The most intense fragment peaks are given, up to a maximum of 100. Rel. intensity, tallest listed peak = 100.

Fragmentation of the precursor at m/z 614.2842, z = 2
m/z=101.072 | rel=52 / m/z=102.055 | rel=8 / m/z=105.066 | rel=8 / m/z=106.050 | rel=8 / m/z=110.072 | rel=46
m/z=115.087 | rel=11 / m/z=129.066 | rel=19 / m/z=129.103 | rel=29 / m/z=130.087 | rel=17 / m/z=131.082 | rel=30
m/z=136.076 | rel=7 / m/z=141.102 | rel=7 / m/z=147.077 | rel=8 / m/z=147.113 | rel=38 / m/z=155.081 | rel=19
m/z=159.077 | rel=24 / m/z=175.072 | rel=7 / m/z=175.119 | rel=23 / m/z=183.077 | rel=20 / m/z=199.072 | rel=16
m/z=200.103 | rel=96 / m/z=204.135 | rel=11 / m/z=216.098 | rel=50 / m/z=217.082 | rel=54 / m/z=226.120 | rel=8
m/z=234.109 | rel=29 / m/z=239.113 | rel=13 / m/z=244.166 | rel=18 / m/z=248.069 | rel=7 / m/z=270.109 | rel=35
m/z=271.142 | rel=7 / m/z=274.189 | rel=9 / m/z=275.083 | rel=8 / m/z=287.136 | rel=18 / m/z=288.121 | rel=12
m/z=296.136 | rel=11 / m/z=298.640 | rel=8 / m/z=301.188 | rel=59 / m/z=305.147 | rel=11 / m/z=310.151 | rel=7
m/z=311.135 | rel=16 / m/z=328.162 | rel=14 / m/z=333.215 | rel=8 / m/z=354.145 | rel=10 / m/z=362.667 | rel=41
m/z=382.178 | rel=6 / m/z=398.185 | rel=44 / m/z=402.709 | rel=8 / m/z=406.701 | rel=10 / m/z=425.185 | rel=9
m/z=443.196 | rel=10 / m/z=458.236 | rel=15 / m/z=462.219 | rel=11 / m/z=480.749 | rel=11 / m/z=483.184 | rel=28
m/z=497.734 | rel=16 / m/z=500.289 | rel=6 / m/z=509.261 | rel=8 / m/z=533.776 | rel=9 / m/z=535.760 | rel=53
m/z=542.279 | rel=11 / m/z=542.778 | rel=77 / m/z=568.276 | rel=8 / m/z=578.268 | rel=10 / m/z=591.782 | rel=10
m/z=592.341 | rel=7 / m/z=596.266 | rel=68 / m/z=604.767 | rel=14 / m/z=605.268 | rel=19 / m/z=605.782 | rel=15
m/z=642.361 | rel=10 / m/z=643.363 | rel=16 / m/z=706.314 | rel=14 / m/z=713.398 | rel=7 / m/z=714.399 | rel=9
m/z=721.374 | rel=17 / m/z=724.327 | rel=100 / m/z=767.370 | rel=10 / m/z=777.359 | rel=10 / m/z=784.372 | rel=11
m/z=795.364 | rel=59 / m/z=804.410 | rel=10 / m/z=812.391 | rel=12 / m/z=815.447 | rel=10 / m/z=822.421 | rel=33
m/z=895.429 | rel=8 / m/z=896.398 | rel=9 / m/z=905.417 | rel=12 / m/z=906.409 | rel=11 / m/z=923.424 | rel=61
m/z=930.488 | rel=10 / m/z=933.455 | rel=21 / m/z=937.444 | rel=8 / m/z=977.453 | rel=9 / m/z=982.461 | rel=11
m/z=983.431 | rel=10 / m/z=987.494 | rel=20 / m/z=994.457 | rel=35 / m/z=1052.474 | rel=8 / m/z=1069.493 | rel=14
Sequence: HTDELQAQAQS
Reliability: 99%
Mods: none
Precursor error: +0.9 ppm
Explained intensity: 48%
Bonds covered: 9 of 10
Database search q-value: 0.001
Observed mass: 1226.554 Da
Annotation: b6 at 724.327, int QA at 200.103, b5 at 596.266, b8 at 923.424, b7 at 795.364, y2-NH3 at 217.082, imm(Q) at 101.072, y2-H2O at 216.098, imm(H) at 110.072, b7(2+) at 398.185, b6(2+) at 362.667, b9 at 994.457, y2 at 234.109, b4 at 483.184, y3-H2O at 287.136, b9(2+) at 497.734, b6-H2O at 706.314, int QAQ at 328.162, b2 at 239.113, y3-NH3 at 288.121, b8-H2O at 905.417, y3 at 305.147, b8(2+) at 462.219, b7-H2O at 777.359, a7 at 767.370, b3 at 354.145, a5 at 568.276, imm(E) at 102.055, b5(2+) at 298.640, a8 at 895.429, y1 at 106.050, int AQA at 271.142

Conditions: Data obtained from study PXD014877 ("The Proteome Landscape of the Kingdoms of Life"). Conditions of this sample: organism: Gallus gallus; fraction: high-pH fraction 7. Cleaved with trypsin. Peptides were fragmented with HCD and the spectra were recorded on Q Exactive.